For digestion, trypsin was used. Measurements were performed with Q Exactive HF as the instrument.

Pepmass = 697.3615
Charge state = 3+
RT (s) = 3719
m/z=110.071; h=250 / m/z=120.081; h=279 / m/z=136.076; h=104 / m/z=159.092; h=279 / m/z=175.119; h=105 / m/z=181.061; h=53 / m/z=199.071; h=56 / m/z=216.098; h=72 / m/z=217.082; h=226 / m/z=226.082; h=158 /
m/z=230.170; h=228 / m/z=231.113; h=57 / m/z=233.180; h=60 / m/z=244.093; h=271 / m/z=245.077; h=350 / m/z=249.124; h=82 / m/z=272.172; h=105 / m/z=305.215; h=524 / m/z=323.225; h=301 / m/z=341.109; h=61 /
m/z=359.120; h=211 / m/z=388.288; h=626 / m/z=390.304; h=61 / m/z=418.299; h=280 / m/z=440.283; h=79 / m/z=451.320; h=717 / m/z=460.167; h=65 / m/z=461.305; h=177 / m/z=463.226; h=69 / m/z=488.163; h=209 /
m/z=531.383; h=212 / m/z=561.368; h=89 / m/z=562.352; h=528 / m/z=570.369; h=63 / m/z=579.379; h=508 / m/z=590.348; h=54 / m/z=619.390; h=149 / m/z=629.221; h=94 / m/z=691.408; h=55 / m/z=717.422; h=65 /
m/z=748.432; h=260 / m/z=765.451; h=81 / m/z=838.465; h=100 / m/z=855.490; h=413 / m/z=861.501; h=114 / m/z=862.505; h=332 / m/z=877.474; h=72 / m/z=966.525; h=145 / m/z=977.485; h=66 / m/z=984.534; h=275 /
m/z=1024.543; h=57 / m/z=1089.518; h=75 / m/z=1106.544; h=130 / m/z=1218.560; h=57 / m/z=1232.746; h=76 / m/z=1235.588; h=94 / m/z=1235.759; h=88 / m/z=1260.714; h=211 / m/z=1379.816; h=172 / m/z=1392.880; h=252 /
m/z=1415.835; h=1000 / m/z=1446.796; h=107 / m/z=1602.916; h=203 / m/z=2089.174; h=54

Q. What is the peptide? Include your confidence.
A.
1) DENEWK(tmtpro)EFEQK(tmtpro), probability 99%

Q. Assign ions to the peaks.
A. 120.08 is imm F; 159.09 is imm W; 217.08 is a2; 245.08 is b2; 305.22 is whole tag; 341.11 is b3-H2O; 359.12 is b3; 451.32 is y1; 460.17 is a4; 488.16 is b4; 561.37 is y2-H2O; 562.35 is y2-NH3; 579.38 is y2; 748.43 is internal EWK(tmtpro); 838.47 is y4-NH3; 855.49 is y4; 877.47 is internal EWK(tmtpro)E; 966.53 is y5-H2O; 984.53 is y5; 1089.52 is b6-NH3; 1106.54 is b6; 1218.56 is b7-NH3; 1235.59 is b7; 1602.92 is y7

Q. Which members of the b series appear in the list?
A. b2, b3, b4, b6 and b7.

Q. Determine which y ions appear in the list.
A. y1, y2, y4, y5 and y7.